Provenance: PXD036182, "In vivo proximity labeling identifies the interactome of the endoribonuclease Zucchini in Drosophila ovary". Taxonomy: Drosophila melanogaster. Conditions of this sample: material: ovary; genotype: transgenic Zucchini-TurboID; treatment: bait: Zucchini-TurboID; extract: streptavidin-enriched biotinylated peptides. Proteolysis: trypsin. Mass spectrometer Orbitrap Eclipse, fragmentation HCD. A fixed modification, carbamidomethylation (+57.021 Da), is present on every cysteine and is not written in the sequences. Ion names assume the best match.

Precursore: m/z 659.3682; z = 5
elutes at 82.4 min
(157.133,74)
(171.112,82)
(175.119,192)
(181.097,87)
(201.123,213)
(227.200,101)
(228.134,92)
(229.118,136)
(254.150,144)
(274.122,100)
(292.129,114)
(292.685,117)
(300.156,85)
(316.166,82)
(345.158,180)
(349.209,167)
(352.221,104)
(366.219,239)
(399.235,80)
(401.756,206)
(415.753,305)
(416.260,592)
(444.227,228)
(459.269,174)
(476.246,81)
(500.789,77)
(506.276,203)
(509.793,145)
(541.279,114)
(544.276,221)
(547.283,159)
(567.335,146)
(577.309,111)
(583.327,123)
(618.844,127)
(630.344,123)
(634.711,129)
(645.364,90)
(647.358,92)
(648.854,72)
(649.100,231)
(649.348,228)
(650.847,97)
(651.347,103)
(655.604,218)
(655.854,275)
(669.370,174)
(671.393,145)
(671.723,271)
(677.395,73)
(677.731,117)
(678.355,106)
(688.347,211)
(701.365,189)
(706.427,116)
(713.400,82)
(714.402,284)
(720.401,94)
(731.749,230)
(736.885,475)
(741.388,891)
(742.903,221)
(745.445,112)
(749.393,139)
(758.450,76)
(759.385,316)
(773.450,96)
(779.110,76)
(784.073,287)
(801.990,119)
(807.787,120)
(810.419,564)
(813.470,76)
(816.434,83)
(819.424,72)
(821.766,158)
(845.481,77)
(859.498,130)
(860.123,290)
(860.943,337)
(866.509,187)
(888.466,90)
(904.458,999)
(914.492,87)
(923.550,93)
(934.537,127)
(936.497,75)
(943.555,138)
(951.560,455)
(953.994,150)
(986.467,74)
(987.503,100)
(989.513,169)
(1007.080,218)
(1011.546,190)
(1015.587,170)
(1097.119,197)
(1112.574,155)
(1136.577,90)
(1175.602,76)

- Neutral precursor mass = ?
  It is 3291.805 Da, since (m/z − 1.00728) × 5 gives that value.

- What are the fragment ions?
  y6 (645.36), y7 +I (758.45), y8 +T (859.50), y13^2 (745.45), y14^2 +L (801.99), y15^2 +E (866.51), y17^2 +GL (951.56), y17^3 (634.71), y18^2 +Q (1015.59), y18^3 (677.40), y19^2 +Y (1097.12), y19^3 (731.75), y21^3 +DL (807.79), y22^3 +L (845.48), b2 +LC (274.12), b3 +A (345.16), b4 +V (444.23), b5 +P (541.28), b6 +F (688.35), b7 +A (759.39), b9 +LD (987.50), y18-17^2 (1007.08), internal-ALD (300.16), internal-PFA (316.17), internal-PFALD (544.28), y18^3 13C (677.73)

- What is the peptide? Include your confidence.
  {"LCAVPFALDLYQGLELFQKKVTIKQQGGK": "near certain, 99%"}

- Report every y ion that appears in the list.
  y6, y7, y8, y13, y14, y15, y17, y18, y19, y21 and y22.

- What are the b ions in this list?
  b2, b3, b4, b5, b6, b7 and b9.

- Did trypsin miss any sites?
  Yes, 3: after K19, K20 and K24.

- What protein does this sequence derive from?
  RRM domain-containing protein (dRbm7, Q9VPK4), residues 120 to 148 (not unique: other genes encoding it, 1).